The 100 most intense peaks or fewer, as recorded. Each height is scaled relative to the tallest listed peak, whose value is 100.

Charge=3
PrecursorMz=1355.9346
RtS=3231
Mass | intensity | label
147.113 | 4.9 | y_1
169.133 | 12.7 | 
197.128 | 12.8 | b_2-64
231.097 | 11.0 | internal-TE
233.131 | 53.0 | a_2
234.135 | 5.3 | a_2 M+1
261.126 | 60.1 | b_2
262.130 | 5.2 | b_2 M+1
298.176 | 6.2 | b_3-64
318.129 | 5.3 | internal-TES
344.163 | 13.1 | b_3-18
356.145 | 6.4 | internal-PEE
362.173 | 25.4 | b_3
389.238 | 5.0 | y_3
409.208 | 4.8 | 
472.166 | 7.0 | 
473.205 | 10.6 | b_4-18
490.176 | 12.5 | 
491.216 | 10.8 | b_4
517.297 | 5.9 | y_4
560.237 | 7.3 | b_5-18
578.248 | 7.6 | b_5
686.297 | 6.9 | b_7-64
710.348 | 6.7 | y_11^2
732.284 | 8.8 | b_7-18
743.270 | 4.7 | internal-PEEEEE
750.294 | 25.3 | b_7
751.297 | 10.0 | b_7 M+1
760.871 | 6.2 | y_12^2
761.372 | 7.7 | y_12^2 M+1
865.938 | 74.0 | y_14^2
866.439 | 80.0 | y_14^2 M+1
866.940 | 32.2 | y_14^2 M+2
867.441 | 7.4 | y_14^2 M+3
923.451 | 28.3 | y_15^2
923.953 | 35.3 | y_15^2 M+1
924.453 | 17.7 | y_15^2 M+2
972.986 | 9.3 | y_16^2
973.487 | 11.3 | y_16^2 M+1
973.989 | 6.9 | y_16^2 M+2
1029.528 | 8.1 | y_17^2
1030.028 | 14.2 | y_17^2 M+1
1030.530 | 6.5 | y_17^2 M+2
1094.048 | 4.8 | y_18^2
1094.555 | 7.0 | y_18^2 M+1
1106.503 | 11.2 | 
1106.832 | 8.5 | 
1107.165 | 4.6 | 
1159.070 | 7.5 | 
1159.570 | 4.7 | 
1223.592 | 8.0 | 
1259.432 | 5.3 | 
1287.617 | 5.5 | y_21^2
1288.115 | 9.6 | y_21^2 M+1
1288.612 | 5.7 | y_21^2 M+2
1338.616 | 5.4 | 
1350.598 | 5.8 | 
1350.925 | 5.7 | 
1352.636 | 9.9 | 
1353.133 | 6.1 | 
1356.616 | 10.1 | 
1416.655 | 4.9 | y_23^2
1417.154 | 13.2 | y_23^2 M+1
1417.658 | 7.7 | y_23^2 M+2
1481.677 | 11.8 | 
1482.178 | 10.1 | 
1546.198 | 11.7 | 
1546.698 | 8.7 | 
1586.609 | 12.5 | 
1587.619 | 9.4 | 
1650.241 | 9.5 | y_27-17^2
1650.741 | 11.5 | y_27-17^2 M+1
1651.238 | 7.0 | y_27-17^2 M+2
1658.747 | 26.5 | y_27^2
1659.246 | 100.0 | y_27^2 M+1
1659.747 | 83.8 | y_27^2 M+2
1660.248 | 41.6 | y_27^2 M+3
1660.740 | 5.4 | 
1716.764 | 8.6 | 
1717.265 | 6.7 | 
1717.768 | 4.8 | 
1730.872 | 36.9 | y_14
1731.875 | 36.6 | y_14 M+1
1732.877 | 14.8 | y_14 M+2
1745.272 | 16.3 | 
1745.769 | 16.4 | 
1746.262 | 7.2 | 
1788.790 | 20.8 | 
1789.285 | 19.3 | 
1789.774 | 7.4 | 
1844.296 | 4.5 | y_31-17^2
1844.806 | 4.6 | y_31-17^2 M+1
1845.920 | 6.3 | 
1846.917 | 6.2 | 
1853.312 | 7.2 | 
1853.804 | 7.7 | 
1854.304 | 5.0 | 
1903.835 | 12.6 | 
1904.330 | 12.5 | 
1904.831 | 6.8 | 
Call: M(+15.99)LTESGDPEEEEEEEEELVDPLTTVREQC(+57.02)EQLEK (firm)
PTMs: oxidation on M1 and carbamidomethylation on C29
Monoisotopic mass: 4064.7726 Da
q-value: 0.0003
Order taken from the database: M1-L2, G6-D7, P8-E11, P21-L22, T24-E30, L32-E33

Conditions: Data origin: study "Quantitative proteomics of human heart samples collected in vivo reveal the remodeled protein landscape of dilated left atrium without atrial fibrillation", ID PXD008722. The biological material was derived from Homo sapiens. Digestion enzyme: trypsin. Acquisition: HCD on Q Exactive.